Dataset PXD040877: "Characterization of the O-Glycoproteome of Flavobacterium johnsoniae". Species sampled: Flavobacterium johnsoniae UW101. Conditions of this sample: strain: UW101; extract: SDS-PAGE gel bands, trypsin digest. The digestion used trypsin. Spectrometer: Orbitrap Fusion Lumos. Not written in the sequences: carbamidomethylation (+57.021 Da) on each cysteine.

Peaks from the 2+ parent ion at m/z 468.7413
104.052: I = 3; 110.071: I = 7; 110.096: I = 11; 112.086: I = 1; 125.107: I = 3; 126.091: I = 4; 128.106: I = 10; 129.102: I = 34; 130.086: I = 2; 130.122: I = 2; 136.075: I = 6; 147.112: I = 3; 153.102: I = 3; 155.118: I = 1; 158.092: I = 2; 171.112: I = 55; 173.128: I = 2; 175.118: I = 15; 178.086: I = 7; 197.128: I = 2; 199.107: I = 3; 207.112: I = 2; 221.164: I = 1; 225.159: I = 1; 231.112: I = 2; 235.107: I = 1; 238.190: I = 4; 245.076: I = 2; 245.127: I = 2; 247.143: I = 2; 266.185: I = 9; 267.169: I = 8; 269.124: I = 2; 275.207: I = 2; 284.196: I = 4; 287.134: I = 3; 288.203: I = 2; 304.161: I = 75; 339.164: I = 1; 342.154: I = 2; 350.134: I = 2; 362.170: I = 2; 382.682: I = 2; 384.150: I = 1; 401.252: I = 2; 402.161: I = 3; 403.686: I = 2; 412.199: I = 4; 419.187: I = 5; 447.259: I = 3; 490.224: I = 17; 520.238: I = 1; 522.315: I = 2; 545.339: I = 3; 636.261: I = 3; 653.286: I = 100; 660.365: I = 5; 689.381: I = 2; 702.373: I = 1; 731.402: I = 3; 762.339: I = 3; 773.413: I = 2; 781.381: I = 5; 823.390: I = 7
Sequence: [Acetyl]-LKYADER
Confidence: 75%
Alternatives: LK[Acetyl]YADER (10%)
From protein: RND efflux system, outer membrane lipoprotein, NodT family (Fjoh_3226, A5FEY6); Location: 394-400; Species: Flavobacterium johnsoniae; Observed mass: 935.468 Da
Explained peaks for the leading candidate: Imm-R-17 112.086, a1 128.106, Imm-Y 136.075, y1-17 158.092, y1 175.118, internal YA-28 207.112, internal YA 235.107, internal DE 245.076, b2-18 266.185, b2-17 267.169, b2 284.196, y2-17 287.134, y2 304.161, internal YAD 350.134, y6-17^2+ 382.682, y3-17 402.161, y3 419.187, b3 447.259, y4 490.224, y5-17 636.261, y5 653.286, y6 781.381